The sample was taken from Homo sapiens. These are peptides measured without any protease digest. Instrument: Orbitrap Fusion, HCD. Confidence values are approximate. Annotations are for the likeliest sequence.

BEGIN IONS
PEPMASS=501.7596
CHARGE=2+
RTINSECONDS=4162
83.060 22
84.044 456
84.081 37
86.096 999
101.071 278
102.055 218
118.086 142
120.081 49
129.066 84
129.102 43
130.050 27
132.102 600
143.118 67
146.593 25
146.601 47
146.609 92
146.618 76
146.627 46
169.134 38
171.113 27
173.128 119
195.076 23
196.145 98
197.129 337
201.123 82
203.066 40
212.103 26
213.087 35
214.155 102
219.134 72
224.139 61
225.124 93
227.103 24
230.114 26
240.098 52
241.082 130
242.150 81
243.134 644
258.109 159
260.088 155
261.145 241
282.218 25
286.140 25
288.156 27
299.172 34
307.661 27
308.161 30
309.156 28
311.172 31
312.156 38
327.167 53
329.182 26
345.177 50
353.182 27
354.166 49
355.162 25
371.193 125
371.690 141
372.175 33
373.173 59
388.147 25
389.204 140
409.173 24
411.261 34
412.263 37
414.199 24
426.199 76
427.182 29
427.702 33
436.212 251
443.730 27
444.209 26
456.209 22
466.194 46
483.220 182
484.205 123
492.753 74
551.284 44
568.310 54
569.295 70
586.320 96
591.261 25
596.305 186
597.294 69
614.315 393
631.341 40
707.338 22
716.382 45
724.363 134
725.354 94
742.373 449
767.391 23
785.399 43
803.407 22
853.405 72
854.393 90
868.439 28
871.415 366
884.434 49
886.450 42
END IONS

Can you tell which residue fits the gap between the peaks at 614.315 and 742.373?
That is a gap of 128.058, so it matches glutamine (Q) (residue mass 128.059).

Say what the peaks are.
84.044 (E-H2O immonium) | 86.096 (L/I immonium) | 101.071 (a1) | 102.055 (E immonium) | 132.102 (y1) | 143.118 (int GI-CO) | 171.113 (int GI) | 173.128 (int LS-CO) | 201.123 (int LS) | 203.066 (int SD) | 214.155 (a2) | 224.139 (b2-H2O) | 225.124 (b2-NH3) | 230.114 (int QE-CO) | 240.098 (int QE-H2O) | 242.150 (b2) | 243.134 (y2-H2O) | 258.109 (int QE) | 260.088 (int SDG) | 261.145 (y2) | 286.140 (int DGI) | 299.172 (int GIQ) | 311.172 (b3-H2O) | 312.156 (b3-NH3) | 329.182 (b3) | 371.193 (y3-H2O) | 372.175 (y3-NH3) | 373.173 (int LSDG) | 389.204 (y3) | 414.199 (int DGIQ) | 426.199 (b4-H2O) | 427.182 (b4-NH3) | 444.209 (b4) | 483.220 (b5-H2O) | 484.205 (b5-NH3) | 492.753 (precursor-H2O²⁺) | 586.320 (a6) | 596.305 (b6-H2O) | 597.294 (b6-NH3) | 614.315 (b6) | 724.363 (b7-H2O) | 725.354 (b7-NH3) | 742.373 (b7) | 853.405 (b8-H2O) | 854.393 (b8-NH3) | 871.415 (b8)

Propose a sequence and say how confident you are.
QLSDGIQEL [secure]

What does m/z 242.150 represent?
The ion b2 gives the peak at m/z 242.150; it corresponds to the first 2 residues (QL), charge 1+.

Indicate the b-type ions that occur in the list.
b2, b3, b4, b6, b7 and b8.